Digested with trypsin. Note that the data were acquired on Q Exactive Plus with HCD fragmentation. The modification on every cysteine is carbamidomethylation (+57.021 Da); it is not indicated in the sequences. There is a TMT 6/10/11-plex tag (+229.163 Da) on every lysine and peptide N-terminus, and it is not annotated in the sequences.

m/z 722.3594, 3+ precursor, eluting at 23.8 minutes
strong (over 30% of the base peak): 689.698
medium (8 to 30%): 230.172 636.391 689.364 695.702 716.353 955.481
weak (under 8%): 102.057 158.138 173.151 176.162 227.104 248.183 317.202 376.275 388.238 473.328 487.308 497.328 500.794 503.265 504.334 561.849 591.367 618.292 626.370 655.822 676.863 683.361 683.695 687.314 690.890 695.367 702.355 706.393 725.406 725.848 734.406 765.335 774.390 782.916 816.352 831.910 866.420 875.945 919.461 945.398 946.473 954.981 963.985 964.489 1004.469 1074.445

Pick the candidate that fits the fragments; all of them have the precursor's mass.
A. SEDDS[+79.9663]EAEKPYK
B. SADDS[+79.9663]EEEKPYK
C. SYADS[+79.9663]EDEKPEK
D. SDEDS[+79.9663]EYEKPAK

B.

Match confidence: 0.99
Fragment matches: 376.275 [y1]; 636.391 [y3]; 497.328 [y4(2+)]; 561.849 [y5(2+)]; 626.370 [y6(2+)]; 690.890 [y7(2+)]; 774.390 [y8(2+)]; 831.910 [y9(2+)]; 317.202 [b1]; 388.238 [b2]; 503.265 [b3]; 618.292 [b4]; 765.335 [b9(2+)]; 725.406 [y8-H3PO4(2+)]; 782.916 [y9-H3PO4(2+)]; 875.945 [y11-H3PO4(2+)]; 687.314 [b5-H3PO4]; 816.352 [b6-H3PO4]; 945.398 [b7-H3PO4]; 1074.445 [b8-H3PO4]; 689.698 [precursor-H3PO4(3+)]; 716.353 [precursor-H2O(3+)]; 487.308 [int. EK]; 230.172 [intact tag]